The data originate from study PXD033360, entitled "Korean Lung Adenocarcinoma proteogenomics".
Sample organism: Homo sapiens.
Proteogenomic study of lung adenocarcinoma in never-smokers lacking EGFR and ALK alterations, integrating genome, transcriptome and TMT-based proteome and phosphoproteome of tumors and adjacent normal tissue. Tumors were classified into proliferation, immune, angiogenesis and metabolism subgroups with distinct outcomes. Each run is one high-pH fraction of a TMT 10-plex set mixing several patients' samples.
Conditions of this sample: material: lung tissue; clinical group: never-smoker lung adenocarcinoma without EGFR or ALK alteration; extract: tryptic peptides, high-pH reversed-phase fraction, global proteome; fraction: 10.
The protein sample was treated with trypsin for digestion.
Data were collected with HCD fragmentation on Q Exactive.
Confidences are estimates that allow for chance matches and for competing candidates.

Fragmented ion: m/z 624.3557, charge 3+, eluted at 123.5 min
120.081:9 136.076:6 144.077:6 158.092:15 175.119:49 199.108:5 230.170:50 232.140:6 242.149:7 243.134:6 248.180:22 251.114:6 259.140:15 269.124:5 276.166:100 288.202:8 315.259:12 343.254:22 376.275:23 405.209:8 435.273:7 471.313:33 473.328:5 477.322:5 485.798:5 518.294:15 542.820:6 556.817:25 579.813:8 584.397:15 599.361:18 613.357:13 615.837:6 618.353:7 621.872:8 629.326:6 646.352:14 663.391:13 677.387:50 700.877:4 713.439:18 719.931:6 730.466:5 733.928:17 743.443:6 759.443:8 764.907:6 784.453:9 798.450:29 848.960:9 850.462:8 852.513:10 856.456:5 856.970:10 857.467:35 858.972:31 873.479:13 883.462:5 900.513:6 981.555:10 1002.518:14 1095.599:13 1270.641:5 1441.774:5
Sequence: [TMT6plex]-LQLERQ[Deamidated]NLQLETR (almost certain)
Modifications: a TMT 6/10/11-plex tag on the N-terminus and deamidation on Q6
Molecular formula: C77[13C]4H140N23[15N]O26
Calculated mass: 1870.0475 Da
Backbone bonds with an ion: 12 of 12
Protein match: Periplakin (PPL, O60437)
Protein positions: 1568-1580
Order not shown by the fragments: none
Fragment annotation:
120.081 9 ?
136.076 6 ?
144.077 6 ?
158.092 15 y1-NH3
175.119 49 y1
199.108 5 ?
230.170 50 tag ion
232.140 6 ?
242.149 7 internal-QL
243.134 6 internal-LE
248.180 22 ?
251.114 6 ?
259.140 15 y2-NH3
269.124 5 ?
276.166 100 y2
288.202 8 ?
315.259 12 a1
343.254 22 b1
376.275 23 ?
405.209 8 y3
435.273 7 b5++
471.313 33 b2
473.328 5 ?
477.322 5 ?
485.798 5 ?
518.294 15 y4
542.820 6 ?
556.817 25 b7++
579.813 8 y9++
584.397 15 b3
599.361 18 ?
613.357 13 b8++
615.837 6 ?
618.353 7 precursor-H2O+++
621.872 8 ?
629.326 6 y5-NH3
646.352 14 y5
663.391 13 ?
677.387 50 b9++
700.877 4 y11++
713.439 18 b4
719.931 6 ?
730.466 5 ?
733.928 17 b10++
743.443 6 ?
759.443 8 ?
764.907 6 y12++
784.453 9 ?
798.450 29 b11++
848.960 9 ?
850.462 8 ?
852.513 10 b5-NH3
856.456 5 y7-NH3
856.970 10 ?
857.467 35 ?
858.972 31 ?
873.479 13 y7
883.462 5 ?
900.513 6 ?
981.555 10 b6-NH3
1002.518 14 y8
1095.599 13 b7-NH3
1270.641 5 y10-NH3
1441.774 5 ?